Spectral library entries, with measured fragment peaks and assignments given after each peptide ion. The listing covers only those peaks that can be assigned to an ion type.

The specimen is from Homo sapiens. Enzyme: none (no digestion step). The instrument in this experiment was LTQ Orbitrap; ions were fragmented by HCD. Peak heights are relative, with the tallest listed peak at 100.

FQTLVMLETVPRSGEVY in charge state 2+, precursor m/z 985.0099
120.080,64 = imm F
136.075,35 = imm Y
187.143,12 = internal TL-CO
215.138,16 = internal TL
276.133,42 = b2
359.170,37 = b3-H2O
377.180,29 = b3
472.254,13 = b4-H2O
807.397,55 = y7
906.465,20 = y8
1007.515,37 = y9
1136.555,48 = y10
1249.637,38 = y11
1380.683,100 = y12
1479.750,46 = y13
1693.871,20 = y15
Confidence: 99%

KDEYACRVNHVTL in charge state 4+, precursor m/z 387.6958
110.071,58 = imm H
132.101,10 = y1
136.075,100 = imm Y
226.118,12 = b2-H2O
227.102,8 = b2-NH3
233.149,11 = y2
244.128,14 = b2
355.160,13 = b3-H2O
373.170,19 = b3
473.228,7 = internal CRVN
531.737,7 = b9-NH3++
540.249,11 = b9++
608.778,10 = b10++
Confidence: 99%

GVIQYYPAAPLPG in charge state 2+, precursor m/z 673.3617
129.102,26 = a2
136.075,20 = imm Y
155.081,4 = y2-H2O
157.097,2 = b2
173.091,100 = y2
240.133,10 = internal PAA
270.180,3 = b3
332.159,2 = internal YPA
337.185,5 = internal PAAP
341.218,2 = internal VIQ
383.227,6 = y4
403.198,3 = internal YPAA
405.211,2 = internal IQY
450.270,9 = internal PAAPL
455.192,3 = internal QYY
561.299,5 = b5
622.357,5 = y7
724.364,4 = b6
785.412,2 = y8
963.492,6 = b9
Confidence: 99%